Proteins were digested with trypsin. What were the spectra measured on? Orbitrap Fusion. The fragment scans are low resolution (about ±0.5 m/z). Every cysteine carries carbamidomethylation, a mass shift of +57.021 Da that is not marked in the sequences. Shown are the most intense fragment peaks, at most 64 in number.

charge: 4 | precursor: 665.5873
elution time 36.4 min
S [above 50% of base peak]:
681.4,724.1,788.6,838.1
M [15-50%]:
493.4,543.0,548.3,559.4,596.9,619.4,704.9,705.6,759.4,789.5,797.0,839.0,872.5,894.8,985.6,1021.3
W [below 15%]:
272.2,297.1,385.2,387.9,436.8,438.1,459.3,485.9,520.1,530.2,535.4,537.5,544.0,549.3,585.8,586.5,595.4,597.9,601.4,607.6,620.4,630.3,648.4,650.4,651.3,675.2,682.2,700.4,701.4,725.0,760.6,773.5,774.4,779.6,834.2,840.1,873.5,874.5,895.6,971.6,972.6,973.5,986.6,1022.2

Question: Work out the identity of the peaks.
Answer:
873.5: y7+
485.9: y8++ +P
535.4: y9++ +V
585.8: y10++ +T
650.4: y11++ +E
724.1: y12++ +F
788.6: y13++ +E
838.1: y14++ +V
559.4: y14+++
894.8: y15++ +L
596.9: y15+++
972.6: y17++ +GV
1021.3: y18++ +P
704.9: y19+++ +A
759.4: y20+++ +Y
797.0: y21+++ +L
272.2: b3+ +AAE
385.2: b4+ +L
548.3: b5+ +Y
619.4: b6+ +A
773.5: b8+ +PG
872.5: b9+ +V
436.8: b9++
985.6: b10+ +L
543.0: b11++ +V
607.6: b12++ +E
601.4: b6-H2O+
493.4: b10++ or y4-NH3+
681.4: y18+++ or b13++
549.3: b5+ 13C
620.4: b6+ 13C
774.4: b8+ 13C
874.5: y7+ 13C
986.6: b10+ 13C

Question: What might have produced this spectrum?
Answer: AAELYAPGVLVEFETVPDFTEHPK (0.99)

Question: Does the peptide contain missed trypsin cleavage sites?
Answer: Zero missed sites.

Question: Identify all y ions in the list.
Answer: y7, y8, y9, y10, y11, y12, y13, y14, y15, y17, y18, y19, y20 and y21.